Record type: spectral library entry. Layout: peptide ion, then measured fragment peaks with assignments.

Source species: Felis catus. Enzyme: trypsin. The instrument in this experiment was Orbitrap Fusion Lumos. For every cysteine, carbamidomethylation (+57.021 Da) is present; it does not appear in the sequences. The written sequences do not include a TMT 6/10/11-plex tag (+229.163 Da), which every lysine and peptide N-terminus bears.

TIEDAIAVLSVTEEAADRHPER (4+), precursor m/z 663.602
110.071 166 immonium H
120.081 257
136.075 98
175.119 129 y1
178.240 202
183.112 65
230.170 180 whole tag
282.181 67
297.279 60
331.216 73 b1
347.691 113 y5++
376.276 265
380.210 64
436.749 136
472.270 125
504.333 94
516.213 61
538.272 74 y4
605.787 70
638.380 61
650.332 67
655.808 259 y11++
667.370 62
688.372 429 b4
694.370 81 y5
705.343 235 y12++
720.433 68
748.858 872 y13++
753.417 133
759.409 999 b5
793.395 80
805.400 668 y14++
808.393 81
831.448 77
854.934 434 y15++
863.410 75 y7-NH3
872.495 227 b6
890.453 520 y16++
943.530 393 b7
1956.424 72
Probability correct: 0.99

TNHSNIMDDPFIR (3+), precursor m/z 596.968
110.071 384 immonium H
175.119 148 y1
178.239 91
215.139 50
230.170 187 whole tag
245.128 58 int. PF
248.180 78
251.150 72
277.666 203
291.663 167 b3++
321.181 95
326.174 231 b4-H2O++
335.179 165 b4++
374.682 52
376.275 129
378.203 89
383.195 307 b5-H2O++
383.689 94 b5-NH3++
392.200 418 b5++
392.696 76
426.232 94
434.745 109
445.260 301 b2
448.742 136 b6++
515.296 69 y4-NH3
532.323 999 y4
564.796 53
564.880 128
582.318 114 b3
620.776 50 b9-NH3++
629.289 72 b9++
647.352 78 y5
658.866 108
669.353 57 b4
762.377 138 y6
783.394 50 b5
893.418 196 y7
1006.501 84 y8
1035.625 49
1120.540 79 y9
Probability correct: 0.99

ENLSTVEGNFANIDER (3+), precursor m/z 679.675
102.055 128 immonium E
120.080 344 immonium F
175.118 277 y1
230.170 372 whole tag
304.161 871 y2
328.184 162
369.702 150
376.275 375
378.708 162
405.239 199
419.189 164 y3
473.255 545 b2
491.303 185
558.345 237 a3
586.339 434 b3
590.371 134
599.371 424
646.315 474 y5
647.394 999
655.360 317 b4-H2O
660.835 151
670.855 116
673.371 423 b4
717.351 740 y6
746.424 158 a5
756.408 900 b5-H2O
774.418 925 b5
815.482 274
855.477 131 b6-H2O
864.420 342 y7
872.502 241
873.488 370 b6
958.518 164
978.461 205 y8
1002.530 189 b7
1018.458 248 y9-NH3
1035.482 634 y9
1059.551 157 b8
1147.501 167 y10-NH3
1164.526 314 y10
Probability correct: 0.99